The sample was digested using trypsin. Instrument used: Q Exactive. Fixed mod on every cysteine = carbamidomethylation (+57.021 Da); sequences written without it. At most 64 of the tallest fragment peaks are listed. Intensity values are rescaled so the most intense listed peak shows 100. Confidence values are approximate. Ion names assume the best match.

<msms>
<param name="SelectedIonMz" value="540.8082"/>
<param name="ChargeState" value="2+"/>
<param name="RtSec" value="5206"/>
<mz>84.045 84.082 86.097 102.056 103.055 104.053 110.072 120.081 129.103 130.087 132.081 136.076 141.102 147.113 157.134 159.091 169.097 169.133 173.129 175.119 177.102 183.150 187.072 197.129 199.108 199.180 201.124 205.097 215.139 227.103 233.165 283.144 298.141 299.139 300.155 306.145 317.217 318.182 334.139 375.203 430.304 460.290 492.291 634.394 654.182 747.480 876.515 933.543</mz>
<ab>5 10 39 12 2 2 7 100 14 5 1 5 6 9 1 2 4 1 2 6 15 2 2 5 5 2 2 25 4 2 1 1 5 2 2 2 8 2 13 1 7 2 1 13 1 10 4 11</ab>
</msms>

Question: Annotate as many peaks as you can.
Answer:
84.045 Imm-E-H2O
84.082 Imm-K-NH3
86.097 Imm-L/I
102.056 Imm-E
120.081 Imm-F
129.103 y1-H2O
130.087 y1-NH3
147.113 y1
177.102 a2
187.072 internal GE
205.097 b2
300.155 internal GEL
306.145 a3
317.217 y3
318.182 internal LGF
334.139 b3
375.203 internal GFLG
430.304 y4
634.394 y6
747.480 y7
876.515 y8
933.543 y9

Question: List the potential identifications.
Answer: {"FGELGFLGLK": "99%"}

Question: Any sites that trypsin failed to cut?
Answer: Zero.